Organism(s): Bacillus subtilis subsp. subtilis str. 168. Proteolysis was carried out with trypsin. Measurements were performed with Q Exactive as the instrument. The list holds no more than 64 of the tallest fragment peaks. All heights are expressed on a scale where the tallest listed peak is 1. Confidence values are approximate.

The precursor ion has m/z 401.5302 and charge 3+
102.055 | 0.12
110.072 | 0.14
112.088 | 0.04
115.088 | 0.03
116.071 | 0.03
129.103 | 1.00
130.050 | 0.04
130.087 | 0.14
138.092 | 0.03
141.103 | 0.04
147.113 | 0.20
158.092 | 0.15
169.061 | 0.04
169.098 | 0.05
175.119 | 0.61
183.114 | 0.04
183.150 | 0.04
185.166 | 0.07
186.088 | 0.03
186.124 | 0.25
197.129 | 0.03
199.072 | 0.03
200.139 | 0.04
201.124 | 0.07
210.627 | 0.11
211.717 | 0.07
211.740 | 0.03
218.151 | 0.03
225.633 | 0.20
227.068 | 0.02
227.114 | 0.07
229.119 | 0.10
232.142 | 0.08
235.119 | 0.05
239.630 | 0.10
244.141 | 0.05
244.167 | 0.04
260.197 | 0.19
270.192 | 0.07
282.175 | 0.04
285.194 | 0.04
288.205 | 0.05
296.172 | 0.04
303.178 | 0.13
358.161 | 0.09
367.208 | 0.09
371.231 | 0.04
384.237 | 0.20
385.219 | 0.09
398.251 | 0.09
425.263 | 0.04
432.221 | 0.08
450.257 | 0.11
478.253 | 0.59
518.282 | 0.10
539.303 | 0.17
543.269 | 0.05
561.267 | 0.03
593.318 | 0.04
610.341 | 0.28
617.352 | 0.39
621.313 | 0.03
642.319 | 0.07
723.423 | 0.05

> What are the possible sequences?
1. RLQEDEEAGR, probability 99%

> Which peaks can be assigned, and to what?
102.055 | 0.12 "imm E"
110.072 | 0.14 "unknown"
112.088 | 0.04 "imm R-NH3"
115.088 | 0.03 "unknown"
116.071 | 0.03 "unknown"
129.103 | 1.00 "unknown"
130.050 | 0.04 "unknown"
130.087 | 0.14 "unknown"
138.092 | 0.03 "unknown"
141.103 | 0.04 "unknown"
147.113 | 0.20 "unknown"
158.092 | 0.15 "y1-NH3"
169.061 | 0.04 "unknown"
169.098 | 0.05 "unknown"
175.119 | 0.61 "y1"
183.114 | 0.04 "unknown"
183.150 | 0.04 "unknown"
185.166 | 0.07 "unknown"
186.088 | 0.03 "unknown"
186.124 | 0.25 "unknown"
197.129 | 0.03 "unknown"
199.072 | 0.03 "unknown"
200.139 | 0.04 "unknown"
201.124 | 0.07 "unknown"
210.627 | 0.11 "unknown"
211.717 | 0.07 "unknown"
211.740 | 0.03 "unknown"
218.151 | 0.03 "unknown"
225.633 | 0.20 "unknown"
227.068 | 0.02 "unknown"
227.114 | 0.07 "unknown"
229.119 | 0.10 "unknown"
232.142 | 0.08 "y2"
235.119 | 0.05 "unknown"
239.630 | 0.10 "unknown"
244.141 | 0.05 "unknown"
244.167 | 0.04 "unknown"
260.197 | 0.19 "unknown"
270.192 | 0.07 "b2"
282.175 | 0.04 "unknown"
285.194 | 0.04 "unknown"
288.205 | 0.05 "unknown"
296.172 | 0.04 "unknown"
303.178 | 0.13 "y3"
358.161 | 0.09 "unknown"
367.208 | 0.09 "unknown"
371.231 | 0.04 "unknown"
384.237 | 0.20 "unknown"
385.219 | 0.09 "unknown"
398.251 | 0.09 "b3"
425.263 | 0.04 "unknown"
432.221 | 0.08 "y4"
450.257 | 0.11 "unknown"
478.253 | 0.59 "unknown"
518.282 | 0.10 "unknown"
539.303 | 0.17 "unknown"
543.269 | 0.05 "unknown"
561.267 | 0.03 "y5"
593.318 | 0.04 "unknown"
610.341 | 0.28 "unknown"
617.352 | 0.39 "unknown"
621.313 | 0.03 "unknown"
642.319 | 0.07 "b5"
723.423 | 0.05 "unknown"

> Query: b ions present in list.
b2, b3 and b5.

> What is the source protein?
Regulatory protein YlbF (ylbF, O34412), residues 36 to 45.

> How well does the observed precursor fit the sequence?
m/z calculated: 401.5302. Resulting error: 0.0 ppm.

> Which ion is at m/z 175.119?
The signal at m/z 175.119 is annotated y1: the last residue (R), charge 1+.